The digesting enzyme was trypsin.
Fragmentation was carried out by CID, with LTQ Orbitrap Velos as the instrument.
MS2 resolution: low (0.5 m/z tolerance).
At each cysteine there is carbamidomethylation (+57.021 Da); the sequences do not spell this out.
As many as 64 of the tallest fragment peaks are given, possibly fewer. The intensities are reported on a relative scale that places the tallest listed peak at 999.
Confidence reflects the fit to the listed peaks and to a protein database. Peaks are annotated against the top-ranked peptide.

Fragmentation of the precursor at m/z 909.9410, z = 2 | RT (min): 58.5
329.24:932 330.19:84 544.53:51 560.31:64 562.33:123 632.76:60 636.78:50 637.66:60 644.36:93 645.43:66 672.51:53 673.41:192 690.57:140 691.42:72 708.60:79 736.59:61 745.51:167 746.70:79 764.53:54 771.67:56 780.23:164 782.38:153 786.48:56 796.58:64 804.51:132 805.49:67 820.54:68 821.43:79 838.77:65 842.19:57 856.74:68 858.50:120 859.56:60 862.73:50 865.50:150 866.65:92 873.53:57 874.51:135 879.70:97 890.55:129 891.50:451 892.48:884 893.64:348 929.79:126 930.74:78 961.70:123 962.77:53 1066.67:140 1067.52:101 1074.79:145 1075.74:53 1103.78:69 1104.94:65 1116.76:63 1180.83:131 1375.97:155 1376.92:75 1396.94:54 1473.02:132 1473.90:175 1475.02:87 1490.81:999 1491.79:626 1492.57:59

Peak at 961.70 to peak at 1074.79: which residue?
For a gap of 113.09, the match is leucine or isoleucine (L/I), with residue mass 113.08.

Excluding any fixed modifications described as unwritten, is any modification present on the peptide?
No modification to report.

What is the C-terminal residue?
R, arginine.

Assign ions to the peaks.
329.24 -> y(3) +PGR | 644.36 -> y(6) +AED | 745.51 -> y(7) +T | 858.50 -> y(8) +L | 929.79 -> y(9) +A | 1066.67 -> y(10) +H | 1180.83 -> y(11) +N | 780.23 -> y(14)++ +YNT | 890.55 -> b(7) | 961.70 -> b(8) +A | 1074.79 -> b(9) +L | 1375.97 -> b(12) +TAE | 1490.81 -> b(13) +D | 736.59 -> b(6)-NH3 | 873.53 -> b(7)-NH3 | 1473.02 -> b(13)-H2O | 1473.90 -> b(13)-NH3 | 862.73 -> a(7) | 746.70 -> y(7) isotope | 859.56 -> y(8) isotope | 930.74 -> y(9) isotope | 962.77 -> b(8) isotope | 1067.52 -> y(10) isotope | 1075.74 -> b(9) isotope | 1376.92 -> b(12) isotope | 1475.02 -> b(13)-NH3 isotope | 1491.79 -> b(13) isotope

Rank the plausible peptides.
  FLYNTNHALTAEDPGR	confident